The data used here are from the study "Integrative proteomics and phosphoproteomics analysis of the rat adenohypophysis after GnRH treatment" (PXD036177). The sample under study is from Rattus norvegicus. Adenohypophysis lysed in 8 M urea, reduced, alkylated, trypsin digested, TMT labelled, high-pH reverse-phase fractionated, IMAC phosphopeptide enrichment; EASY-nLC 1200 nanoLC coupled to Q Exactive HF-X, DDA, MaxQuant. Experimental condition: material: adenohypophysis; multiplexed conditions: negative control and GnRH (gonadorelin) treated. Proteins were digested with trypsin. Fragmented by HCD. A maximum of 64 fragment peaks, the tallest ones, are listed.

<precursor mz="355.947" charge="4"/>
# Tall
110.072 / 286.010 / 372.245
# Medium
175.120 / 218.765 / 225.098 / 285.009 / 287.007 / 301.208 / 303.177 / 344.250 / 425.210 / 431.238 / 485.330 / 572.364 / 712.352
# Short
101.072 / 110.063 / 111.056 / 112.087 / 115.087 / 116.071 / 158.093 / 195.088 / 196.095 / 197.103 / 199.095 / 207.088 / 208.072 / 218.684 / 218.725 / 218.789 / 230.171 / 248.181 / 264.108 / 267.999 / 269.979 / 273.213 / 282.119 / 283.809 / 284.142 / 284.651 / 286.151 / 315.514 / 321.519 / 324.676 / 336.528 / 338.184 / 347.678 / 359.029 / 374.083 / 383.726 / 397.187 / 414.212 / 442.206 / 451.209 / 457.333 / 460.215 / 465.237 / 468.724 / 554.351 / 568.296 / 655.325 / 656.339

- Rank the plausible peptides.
  [+229.1629]-AALSHGSHQQR
Confidence: very strong, 99%

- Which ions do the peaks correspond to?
  175.120: y1 +R
303.177: y2 +Q
431.238: y3 +Q
568.296: y4 +H
284.651: y4++
655.325: y5 +S
712.352: y6 +G
425.210: y7++ +H
283.809: y7+++
468.724: y8++ +S
301.208: b1 +[+229.1629]-A
372.245: b2 +A
485.330: b3 +L
572.364: b4 +S
383.726: b6++ +HG
158.093: y1-NH3
286.151: y2-NH3
414.212: y3-NH3
347.678: y6-H2O++
460.215: y8-NH3++
554.351: b4-H2O
273.213: a1
344.250: a2
457.333: a3
195.088: internal HG
197.103: internal SH-CO
207.088: internal SH-H2O
225.098: internal SH
264.108: internal SHG-H2O
282.119: internal SHG
338.184: internal LSH
101.072: immonium Q
110.072: immonium H
112.087: immonium R-NH3
230.171: whole tag

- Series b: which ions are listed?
  b1, b2, b3, b4 and b6.

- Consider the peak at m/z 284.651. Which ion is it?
  The signal at m/z 284.651 corresponds to y4++, namely the last 4 residues (HQQR), charge 2+.

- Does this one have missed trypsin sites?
  None were missed.